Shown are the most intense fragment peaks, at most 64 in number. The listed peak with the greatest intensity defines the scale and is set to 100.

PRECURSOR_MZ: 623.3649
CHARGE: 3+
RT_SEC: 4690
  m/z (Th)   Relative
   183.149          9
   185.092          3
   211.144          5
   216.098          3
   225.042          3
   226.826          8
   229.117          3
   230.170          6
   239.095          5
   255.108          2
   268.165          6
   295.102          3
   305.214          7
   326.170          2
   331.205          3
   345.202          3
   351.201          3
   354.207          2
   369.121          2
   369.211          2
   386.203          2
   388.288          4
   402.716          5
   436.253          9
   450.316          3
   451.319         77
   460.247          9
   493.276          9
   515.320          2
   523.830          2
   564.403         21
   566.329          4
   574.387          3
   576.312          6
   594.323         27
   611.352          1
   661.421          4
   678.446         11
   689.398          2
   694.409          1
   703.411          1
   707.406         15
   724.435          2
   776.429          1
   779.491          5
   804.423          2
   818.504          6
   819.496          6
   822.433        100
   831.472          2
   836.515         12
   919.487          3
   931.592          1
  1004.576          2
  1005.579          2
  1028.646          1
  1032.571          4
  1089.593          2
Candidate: (+304.21)-MGTLDPLGTNIK(+304.21)
ID confidence: 99%
Modified residues: a TMTpro tag on the N-terminus and a TMTpro tag on K12; Elemental formula: C70[13C]14H144N16[15N]4O24S; Calculated monoisotopic mass: 1867.0734 Da; Explained intensity: 82%; Residues the ladder does not order: none
Interpreted peaks: b5+ = 822.433, y1+ = 451.319, b3+ = 594.323, y2+ = 564.403, b4+ = 707.406, y5+ = 836.515, y3+ = 678.446, b1+ = 436.253, internal PL-CO = 183.149, b2+ = 493.276, cleaved tag = 305.214, internal PLG = 268.165, y5-H2O+ = 818.504, b3-H2O+ = 576.312, y4+ = 779.491, internal PL = 211.144, b7+ = 1032.571, y3-NH3+ = 661.421, a3+ = 566.329, b6+ = 919.487, internal LD = 229.117, internal TN = 216.098, b4-H2O+ = 689.398, y7-NH3++ = 515.320, y7++ = 523.830, b5-H2O+ = 804.423, internal PLGT = 369.211, a7+ M+1 = 1005.579, a7+ = 1004.576, internal LDP = 326.170, b8+ = 1089.593, internal LGTN = 386.203, y6-H2O+ = 931.592, y7-H2O+ = 1028.646

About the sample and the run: The digest was prepared with trypsin. Instrument | Orbitrap Fusion Lumos.